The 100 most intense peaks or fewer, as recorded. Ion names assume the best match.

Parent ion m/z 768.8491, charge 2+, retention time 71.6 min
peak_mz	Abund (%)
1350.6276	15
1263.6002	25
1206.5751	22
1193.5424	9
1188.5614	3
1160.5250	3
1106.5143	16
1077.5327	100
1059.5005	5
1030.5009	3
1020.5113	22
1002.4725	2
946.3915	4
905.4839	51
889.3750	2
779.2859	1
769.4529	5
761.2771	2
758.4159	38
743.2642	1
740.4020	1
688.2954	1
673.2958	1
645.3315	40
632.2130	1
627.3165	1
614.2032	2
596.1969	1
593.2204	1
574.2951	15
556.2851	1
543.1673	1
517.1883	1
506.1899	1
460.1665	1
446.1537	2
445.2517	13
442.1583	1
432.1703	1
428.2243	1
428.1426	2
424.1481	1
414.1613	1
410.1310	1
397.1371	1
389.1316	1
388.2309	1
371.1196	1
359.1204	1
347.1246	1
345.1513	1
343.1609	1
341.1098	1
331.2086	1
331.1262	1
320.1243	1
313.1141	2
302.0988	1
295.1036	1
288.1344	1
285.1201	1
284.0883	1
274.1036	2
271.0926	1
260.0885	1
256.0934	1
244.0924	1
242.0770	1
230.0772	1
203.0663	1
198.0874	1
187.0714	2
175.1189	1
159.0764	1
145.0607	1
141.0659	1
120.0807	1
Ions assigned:
ion	m/z
immonium F	120.0807
SG internal	145.0607
a2	159.0764
y1	175.1189
b2	187.0714
DS internal	203.0663
DSG-H2O internal	242.0770
GEG internal	244.0924
b3-H2O	256.0934
DSG internal	260.0885
b3	274.1036
EGD-H2O internal	284.0883
EGD internal	302.0988
b4-H2O	313.1141
GDF internal	320.1243
b4	331.1262
y3	331.2086
GEGD internal	359.1204
y4	388.2309
DSGE internal	389.1316
y5-NH3	428.2243
a5	432.1703
b5-H2O	442.1583
y5	445.2517
b5	460.1665
b6	517.1883
y6-H2O	556.2851
y6	574.2951
b7-H2O	614.2032
y7-H2O	627.3165
b7	632.2130
y7	645.3315
y8-H2O	740.4020
y8	758.4159
b8-H2O	761.2771
b8	779.2859
y9	905.4839
y10	1020.5113
y11	1077.5327
y12-H2O	1188.5614
y12	1206.5751
y13	1263.6002
y14	1350.6276
Proposed sequence: ADSGEGDFLAEGGGVR
Match confidence: 0.99
Elemental formula: C63H97N19O26
Error: -1.0 ppm
Intensity explained: 85%
Bonds covered: 13 of 15
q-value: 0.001
Species: Homo sapiens
Measured neutral mass: 1535.684 Da
Stretches of unproven order: A1-D2, G14-V15

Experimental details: The sample comes from Homo sapiens. The sample: material: synovial tissue biopsy; clinical group: rheumatoid arthritis, lymphoid pathotype; treatment: none (treatment-naive); extract: total proteome. The peptides result from digestion with trypsin. Acquired on Q Exactive.